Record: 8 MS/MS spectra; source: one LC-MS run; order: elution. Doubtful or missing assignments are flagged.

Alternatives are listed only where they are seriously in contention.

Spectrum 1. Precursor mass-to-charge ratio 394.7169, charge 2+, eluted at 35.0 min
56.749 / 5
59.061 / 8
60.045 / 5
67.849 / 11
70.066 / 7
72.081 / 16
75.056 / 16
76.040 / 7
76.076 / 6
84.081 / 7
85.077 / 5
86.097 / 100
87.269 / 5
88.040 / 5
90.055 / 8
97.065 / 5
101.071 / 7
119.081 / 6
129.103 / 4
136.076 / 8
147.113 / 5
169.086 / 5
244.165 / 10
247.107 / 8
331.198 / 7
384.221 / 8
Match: unassigned
Precursor neutral mass: 787.419 Da

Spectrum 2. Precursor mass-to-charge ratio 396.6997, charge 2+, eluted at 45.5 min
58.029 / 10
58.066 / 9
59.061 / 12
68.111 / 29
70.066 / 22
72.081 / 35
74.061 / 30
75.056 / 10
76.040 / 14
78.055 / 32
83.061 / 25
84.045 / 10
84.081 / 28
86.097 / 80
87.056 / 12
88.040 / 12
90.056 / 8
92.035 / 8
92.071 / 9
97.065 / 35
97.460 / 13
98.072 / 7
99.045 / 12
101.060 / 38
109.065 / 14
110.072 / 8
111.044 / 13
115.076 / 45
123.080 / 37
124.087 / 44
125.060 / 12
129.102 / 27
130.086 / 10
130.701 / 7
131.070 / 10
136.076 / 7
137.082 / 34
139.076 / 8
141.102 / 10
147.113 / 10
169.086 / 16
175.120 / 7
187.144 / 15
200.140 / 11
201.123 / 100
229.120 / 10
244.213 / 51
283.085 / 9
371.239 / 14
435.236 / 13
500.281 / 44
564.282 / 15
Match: no peptide assigned
Precursor neutral mass: 791.385 Da

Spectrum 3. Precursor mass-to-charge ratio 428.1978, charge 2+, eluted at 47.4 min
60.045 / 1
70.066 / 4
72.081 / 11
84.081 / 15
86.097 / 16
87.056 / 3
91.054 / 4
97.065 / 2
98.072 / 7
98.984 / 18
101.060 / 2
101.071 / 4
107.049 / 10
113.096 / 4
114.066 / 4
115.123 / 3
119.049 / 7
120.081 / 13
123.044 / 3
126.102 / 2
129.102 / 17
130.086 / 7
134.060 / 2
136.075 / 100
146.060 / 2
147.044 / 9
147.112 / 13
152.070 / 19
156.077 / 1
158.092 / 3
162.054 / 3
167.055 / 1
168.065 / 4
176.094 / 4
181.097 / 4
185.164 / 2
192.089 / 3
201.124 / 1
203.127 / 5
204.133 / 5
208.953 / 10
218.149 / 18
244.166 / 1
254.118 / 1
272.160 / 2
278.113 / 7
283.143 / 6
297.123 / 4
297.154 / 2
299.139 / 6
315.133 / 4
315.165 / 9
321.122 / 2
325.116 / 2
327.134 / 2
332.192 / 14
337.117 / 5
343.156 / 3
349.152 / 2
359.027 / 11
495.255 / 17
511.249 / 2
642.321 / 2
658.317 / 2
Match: unidentified
Precursor neutral mass: 854.381 Da

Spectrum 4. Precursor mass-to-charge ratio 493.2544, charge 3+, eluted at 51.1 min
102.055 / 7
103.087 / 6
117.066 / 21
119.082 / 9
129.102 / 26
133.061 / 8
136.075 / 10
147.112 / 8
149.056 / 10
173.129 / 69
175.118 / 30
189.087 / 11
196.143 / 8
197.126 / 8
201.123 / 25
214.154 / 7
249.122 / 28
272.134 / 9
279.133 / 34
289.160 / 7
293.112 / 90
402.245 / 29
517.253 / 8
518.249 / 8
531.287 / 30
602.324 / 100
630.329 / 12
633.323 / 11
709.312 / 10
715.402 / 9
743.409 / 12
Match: none found
Precursor neutral mass: 1476.741 Da

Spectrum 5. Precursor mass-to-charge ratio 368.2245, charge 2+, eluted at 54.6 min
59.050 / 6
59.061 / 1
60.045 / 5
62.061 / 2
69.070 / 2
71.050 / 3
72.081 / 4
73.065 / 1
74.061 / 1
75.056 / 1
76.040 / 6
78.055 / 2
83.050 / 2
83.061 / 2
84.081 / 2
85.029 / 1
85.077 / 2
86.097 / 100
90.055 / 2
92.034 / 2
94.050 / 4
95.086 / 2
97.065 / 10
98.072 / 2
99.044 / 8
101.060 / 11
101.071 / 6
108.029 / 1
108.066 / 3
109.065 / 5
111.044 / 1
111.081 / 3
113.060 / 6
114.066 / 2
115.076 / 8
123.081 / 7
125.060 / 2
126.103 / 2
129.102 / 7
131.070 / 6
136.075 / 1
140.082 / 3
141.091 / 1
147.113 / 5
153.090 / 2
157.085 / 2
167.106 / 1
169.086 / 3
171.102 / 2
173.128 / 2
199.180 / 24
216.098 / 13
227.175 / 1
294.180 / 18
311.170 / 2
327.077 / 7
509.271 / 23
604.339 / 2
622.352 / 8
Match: unknown
Precursor neutral mass: 734.434 Da

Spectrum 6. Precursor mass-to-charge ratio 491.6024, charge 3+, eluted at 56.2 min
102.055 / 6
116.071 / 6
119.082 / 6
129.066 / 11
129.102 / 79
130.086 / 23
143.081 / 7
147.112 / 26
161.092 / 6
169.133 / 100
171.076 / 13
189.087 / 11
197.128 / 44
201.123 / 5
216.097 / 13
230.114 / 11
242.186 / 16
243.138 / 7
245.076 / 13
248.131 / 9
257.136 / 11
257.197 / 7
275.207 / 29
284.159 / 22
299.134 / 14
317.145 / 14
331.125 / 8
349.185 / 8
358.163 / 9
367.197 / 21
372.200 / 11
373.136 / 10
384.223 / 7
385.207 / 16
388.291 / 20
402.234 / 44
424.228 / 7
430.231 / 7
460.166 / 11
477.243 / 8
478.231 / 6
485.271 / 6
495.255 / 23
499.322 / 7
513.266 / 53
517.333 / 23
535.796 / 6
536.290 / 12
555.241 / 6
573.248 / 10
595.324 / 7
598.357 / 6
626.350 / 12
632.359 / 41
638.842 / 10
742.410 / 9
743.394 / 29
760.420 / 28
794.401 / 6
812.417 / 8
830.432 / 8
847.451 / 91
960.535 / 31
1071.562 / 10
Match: none found
Precursor neutral mass: 1471.785 Da

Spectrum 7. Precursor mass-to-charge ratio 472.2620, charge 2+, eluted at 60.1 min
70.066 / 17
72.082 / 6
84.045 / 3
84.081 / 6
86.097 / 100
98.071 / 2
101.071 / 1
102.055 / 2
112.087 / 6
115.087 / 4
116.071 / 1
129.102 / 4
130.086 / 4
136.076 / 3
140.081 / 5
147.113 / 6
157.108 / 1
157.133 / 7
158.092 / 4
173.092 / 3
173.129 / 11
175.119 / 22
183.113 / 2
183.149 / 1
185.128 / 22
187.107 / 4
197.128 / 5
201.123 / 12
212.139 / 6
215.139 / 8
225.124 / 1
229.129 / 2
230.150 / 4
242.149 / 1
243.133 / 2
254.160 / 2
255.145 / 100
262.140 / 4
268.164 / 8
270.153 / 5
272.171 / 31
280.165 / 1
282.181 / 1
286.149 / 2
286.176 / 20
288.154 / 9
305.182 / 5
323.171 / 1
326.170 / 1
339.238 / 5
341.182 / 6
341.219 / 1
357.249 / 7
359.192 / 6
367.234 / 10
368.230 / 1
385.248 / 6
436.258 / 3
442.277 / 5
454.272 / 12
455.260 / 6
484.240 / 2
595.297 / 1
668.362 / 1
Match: unidentified
Precursor neutral mass: 942.509 Da

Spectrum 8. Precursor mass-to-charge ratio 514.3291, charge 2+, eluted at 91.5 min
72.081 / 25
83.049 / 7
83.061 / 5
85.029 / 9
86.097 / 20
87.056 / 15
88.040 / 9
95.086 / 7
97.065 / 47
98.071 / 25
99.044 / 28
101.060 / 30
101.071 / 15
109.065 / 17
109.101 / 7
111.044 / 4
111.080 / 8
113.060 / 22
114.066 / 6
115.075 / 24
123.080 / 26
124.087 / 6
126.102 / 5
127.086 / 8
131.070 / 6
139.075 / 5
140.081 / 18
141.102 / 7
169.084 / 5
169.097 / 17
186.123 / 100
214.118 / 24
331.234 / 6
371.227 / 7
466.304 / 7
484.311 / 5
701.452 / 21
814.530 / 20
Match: NVLGTVLIAK - 45%
Precursor neutral mass: 1026.644 Da
Explained peaks:
186.123,a2+
72.081,imm(V)
214.118,b2+
701.452,y7+
814.530,y8+
86.097,imm(L/I)
87.056,a1+
371.227,int VLGT
331.234,y3+

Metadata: The sample material stems from Chlamydomonas reinhardtii. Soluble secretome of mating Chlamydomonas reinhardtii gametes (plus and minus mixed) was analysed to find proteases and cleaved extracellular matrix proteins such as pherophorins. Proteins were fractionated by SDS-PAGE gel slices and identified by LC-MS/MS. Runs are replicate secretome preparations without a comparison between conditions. The sample: material: soluble secretome of mating gametes; extract: SDS-PAGE gel slice, tryptic digest. The protease here was trypsin. The peptides were measured on Orbitrap Fusion.